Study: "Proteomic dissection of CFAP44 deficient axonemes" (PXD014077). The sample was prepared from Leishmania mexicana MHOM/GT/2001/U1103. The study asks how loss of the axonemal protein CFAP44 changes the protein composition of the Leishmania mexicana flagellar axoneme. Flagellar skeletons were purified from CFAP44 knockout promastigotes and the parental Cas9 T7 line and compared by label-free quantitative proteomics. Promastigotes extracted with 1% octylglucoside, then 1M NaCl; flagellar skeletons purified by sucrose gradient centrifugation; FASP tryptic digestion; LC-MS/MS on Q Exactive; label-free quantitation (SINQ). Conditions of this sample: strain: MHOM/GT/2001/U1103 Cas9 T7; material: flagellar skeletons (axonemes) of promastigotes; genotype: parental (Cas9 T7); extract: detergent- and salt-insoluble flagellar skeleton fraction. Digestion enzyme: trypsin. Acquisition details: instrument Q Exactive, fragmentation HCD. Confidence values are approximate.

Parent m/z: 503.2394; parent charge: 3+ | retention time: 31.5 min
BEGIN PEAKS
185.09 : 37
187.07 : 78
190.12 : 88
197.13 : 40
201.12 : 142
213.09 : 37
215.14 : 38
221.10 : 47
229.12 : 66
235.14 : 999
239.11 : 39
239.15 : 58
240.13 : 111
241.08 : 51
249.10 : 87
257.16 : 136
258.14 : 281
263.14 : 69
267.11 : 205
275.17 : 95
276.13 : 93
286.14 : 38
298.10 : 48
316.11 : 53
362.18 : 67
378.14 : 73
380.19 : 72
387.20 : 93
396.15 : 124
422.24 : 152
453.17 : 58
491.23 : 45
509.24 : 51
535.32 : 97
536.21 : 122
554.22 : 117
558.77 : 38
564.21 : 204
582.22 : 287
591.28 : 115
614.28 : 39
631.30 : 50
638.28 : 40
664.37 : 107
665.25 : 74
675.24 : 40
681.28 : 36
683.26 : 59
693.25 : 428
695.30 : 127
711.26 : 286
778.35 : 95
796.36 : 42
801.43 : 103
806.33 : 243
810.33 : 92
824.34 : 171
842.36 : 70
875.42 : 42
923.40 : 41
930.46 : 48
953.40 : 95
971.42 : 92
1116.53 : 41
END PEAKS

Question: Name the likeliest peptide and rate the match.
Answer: YVEGEEHEIFQK 99%

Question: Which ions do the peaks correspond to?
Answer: 235.14 [a2], 257.16 [y2-H2O], 258.14 [y2-NH3], 263.14 [b2], 275.17 [y2], 286.14 [internal-VEG], 298.10 [internal-EGE-H2O], 316.11 [internal-EGE], 362.18 [internal-HEI-H2O], 378.14 [internal-EEH-H2O], 380.19 [internal-HEI], 396.15 [internal-EEH], 422.24 [y3], 453.17 [internal-GEEH], 535.32 [y4], 558.77 [y9++], 614.28 [y10-H2O++], 664.37 [y5], 801.43 [y6], 930.46 [y7], 1116.53 [y9]

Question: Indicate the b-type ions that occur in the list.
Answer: b2.